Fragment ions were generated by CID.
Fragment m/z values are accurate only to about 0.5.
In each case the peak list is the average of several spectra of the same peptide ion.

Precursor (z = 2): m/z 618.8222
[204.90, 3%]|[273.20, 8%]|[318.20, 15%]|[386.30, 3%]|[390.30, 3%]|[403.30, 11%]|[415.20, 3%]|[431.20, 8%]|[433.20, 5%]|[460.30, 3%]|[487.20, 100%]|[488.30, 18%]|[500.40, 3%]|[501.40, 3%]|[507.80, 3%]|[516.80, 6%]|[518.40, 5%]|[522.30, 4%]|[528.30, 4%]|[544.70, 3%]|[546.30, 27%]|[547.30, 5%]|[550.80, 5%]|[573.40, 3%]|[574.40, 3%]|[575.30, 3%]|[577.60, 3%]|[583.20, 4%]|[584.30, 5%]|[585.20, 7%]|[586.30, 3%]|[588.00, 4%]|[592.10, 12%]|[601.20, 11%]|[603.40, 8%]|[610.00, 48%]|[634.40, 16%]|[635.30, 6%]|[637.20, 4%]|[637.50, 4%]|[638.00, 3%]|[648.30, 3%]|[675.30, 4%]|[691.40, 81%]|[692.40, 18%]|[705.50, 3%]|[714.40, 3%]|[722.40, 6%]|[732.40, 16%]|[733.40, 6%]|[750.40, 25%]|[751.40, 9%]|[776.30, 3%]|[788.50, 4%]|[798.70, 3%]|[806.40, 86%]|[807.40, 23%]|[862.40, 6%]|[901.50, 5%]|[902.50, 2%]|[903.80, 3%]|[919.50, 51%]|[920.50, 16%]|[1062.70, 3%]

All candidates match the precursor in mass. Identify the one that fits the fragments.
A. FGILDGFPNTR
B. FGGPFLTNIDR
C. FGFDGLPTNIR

Which one? A, FGILDGFPNTR. How many b and y ions does each candidate match? 16 for A, 5 for B and 4 for C.

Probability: 99%
Marked peaks: 390.30 y(3); 487.20 y(4); 634.40 y(5); 691.40 y(6); 806.40 y(7); 919.50 y(8); 460.30 y(8)++; 516.80 y(9)++; 318.20 b(3); 431.20 b(4); 546.30 b(5); 603.40 b(6); 750.40 b(7); 901.50 y(8)-H2O; 528.30 b(5)-H2O; 732.40 b(7)-H2O; 403.30 a(4); 575.30 a(6); 722.40 a(7); 610.00 precursor-H2O++; 488.30 y(4) M+1; 547.30 b(5) M+1; 635.30 y(5) M+1; 692.40 y(6) M+1; 733.40 b(7)-H2O M+1; 751.40 b(7) M+1; 807.40 y(7) M+1; 920.50 y(8) M+1